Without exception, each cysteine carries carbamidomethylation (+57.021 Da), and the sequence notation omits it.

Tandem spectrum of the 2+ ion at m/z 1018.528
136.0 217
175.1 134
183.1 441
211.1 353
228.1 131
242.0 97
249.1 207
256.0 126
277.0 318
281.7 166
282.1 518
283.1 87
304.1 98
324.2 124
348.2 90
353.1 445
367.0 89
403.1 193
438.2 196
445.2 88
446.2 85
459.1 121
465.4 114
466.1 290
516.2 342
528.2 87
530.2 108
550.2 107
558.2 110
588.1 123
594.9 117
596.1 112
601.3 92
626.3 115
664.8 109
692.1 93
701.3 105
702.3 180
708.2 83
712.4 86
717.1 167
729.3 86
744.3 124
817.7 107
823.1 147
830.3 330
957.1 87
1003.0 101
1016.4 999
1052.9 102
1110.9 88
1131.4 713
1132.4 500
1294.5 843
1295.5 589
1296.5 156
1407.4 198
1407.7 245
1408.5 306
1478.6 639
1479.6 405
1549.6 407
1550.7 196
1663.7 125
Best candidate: YLPLAALYDGEQWLVER
ID confidence: 99%
Other contenders: -
Bonds covered: 13 of 16
Protein: Tetratricopeptide TPR_2 (Tery_0607, Q118M3)
Species: Trichodesmium erythraeum
Neutral mass: 2035.041 Da
Residues whose order the peaks leave open: Y1-L2, P3-L4, G10-E11
Annotated peaks:
175.1 y1
249.1 a2
277.0 b2
304.1 y2
403.1 y3
459.1 a4
516.2 y4
530.2 a5
558.2 b5
601.3 a6
702.3 y5
830.3 y6
1016.4 y8
1131.4 y9
1132.4 y9+i
1294.5 y10
1295.5 y10+i
1407.4 y11
1478.6 y12
1479.6 y12+i
1549.6 y13
1550.7 y13+i

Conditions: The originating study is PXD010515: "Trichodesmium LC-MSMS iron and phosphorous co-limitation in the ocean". This one is from Trichodesmium erythraeum IMS101. Sample details: strain: IMS101. The protease used was trypsin. Mass spectrometer used: Orbitrap Fusion. Expect fragment mass errors of up to 0.5 m/z.